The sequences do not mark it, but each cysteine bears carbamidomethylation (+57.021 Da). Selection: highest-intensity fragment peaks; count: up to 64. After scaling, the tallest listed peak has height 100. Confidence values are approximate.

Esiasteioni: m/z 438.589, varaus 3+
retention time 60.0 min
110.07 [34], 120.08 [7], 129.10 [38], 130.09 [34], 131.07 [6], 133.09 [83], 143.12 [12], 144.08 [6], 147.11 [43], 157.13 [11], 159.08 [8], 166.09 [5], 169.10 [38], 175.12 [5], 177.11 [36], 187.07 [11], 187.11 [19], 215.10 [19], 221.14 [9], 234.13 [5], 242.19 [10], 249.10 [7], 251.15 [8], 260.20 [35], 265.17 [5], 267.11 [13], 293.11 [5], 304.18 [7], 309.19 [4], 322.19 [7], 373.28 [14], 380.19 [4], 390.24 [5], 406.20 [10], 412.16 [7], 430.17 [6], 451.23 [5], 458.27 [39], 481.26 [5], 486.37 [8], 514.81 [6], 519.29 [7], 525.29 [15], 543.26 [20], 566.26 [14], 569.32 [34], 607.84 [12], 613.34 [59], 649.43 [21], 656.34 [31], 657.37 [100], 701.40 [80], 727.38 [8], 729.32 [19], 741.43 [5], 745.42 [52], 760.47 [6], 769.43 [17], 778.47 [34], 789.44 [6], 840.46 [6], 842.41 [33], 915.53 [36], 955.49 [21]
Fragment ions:
147.11 → y1
458.27 → y7^2
129.10 → y1-H2O
915.53 → y7
260.20 → y2
130.09 → y1-NH3
778.47 → y6
110.07 → Imm-H
649.43 → y5
543.26 → int(IHEY)
187.11 → a2
215.10 → b2
373.28 → y3
607.84 → y10^2
242.19 → y2-H2O
406.20 → int(EYL)
486.37 → y4
322.19 → int(AIH)
519.29 → int(EYLL)
412.16 → int(HEY-H2O)
514.81 → y8^2
760.47 → y6-H2O
430.17 → int(HEY)
451.23 → int(AIHE)
390.24 → int(YLL)
380.19 → int(IHE)
Possible sequences:
* VDAIHEYLLLK	0.99
PTMs: none
Calculated monoisotopic mass: 1312.7391 Da
Protein match: Probable ATP-dependent RNA helicase DDX41 (DDX41, Q9UJV9)
Protein's organism: Homo sapiens
Measured neutral mass: 1312.745 Da
Order not fixed by the main ion series: none

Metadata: The origin of the sample is Homo sapiens. Fragmentation technique: HCD.